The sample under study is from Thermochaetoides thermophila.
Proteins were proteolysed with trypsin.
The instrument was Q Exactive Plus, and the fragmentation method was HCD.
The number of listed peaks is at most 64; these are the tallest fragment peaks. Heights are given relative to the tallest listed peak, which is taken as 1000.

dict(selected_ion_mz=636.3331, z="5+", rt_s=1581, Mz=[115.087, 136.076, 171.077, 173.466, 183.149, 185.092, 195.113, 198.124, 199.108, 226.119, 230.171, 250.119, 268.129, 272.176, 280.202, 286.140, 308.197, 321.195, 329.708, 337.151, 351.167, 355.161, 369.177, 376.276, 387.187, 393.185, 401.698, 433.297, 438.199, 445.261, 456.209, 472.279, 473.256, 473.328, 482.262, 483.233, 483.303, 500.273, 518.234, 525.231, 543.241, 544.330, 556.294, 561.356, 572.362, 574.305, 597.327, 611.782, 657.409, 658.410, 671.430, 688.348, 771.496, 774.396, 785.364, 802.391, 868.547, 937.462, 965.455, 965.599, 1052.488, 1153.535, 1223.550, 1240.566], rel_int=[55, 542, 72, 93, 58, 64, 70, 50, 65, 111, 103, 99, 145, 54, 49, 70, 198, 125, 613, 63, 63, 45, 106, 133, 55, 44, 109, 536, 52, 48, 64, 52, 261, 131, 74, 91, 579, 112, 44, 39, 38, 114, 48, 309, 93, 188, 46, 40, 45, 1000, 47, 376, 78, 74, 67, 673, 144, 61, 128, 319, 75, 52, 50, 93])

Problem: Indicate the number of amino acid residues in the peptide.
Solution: Its length is 27 residues.

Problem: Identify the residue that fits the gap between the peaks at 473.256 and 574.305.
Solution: The separation is 101.049, consistent with threonine (T) at residue mass 101.048.

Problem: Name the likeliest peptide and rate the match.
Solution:
#1 (tmt)-DGATNNYSTSPTSSTPSTTLPPLPQGK(tmt) (prob. 99%)

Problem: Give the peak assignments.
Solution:
136.08 immonium Y
185.09 int(SP)
195.11 int(PP)
198.12 int(PQ-CO)
199.11 int(PT)
226.12 int(PQ)
230.17 intact tag
268.13 int(TSP-H2O)
286.14 int(TSP)
308.20 int(LPP)
321.20 y4-NH3++
329.71 y4++
376.28 y1
387.19 int(TSPT)
433.30 y2
445.26 a3
473.26 b3
483.30 y7++
500.27 int(PSTTL)
544.33 y3-NH3
556.29 b4-H2O
561.36 y3
574.31 b4
597.33 int(PSTTLP)
658.41 y4
688.35 b5
771.50 y5
774.40 a6
785.36 b6-NH3
802.39 b6
868.55 y6
937.46 a7
965.46 b7
965.60 y7
1052.49 b8
1153.54 b9
1223.55 b10-NH3
1240.57 b10

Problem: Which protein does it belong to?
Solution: Putative polyadenylation factor (CTHT_0057470, G0SCJ6, Chaetomium thermophilum), residues 97 to 123.

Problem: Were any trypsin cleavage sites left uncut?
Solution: There are none.